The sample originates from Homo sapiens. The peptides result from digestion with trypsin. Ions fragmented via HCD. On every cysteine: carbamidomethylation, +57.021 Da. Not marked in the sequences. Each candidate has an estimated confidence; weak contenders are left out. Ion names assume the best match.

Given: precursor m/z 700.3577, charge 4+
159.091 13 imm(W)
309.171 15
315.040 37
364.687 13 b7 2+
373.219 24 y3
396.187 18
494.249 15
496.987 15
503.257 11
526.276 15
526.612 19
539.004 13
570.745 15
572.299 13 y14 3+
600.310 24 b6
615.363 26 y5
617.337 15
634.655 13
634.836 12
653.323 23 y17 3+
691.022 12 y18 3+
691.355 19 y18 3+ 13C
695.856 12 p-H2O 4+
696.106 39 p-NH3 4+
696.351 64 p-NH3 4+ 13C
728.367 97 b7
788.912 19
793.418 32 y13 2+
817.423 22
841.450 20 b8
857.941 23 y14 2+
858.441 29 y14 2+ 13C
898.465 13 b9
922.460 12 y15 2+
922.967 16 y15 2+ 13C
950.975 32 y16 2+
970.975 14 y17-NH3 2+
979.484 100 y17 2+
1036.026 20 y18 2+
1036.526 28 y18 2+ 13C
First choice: TRVEGGQLGGEEWTRHGSFVNKPTR 0.90
Modified residues: none | Chemical formula: C120H188N40O38 | Source protein: SHC-transforming protein 1 (SHC1, P29353) | Protein positions: 122-146 | Protein's organism: Homo sapiens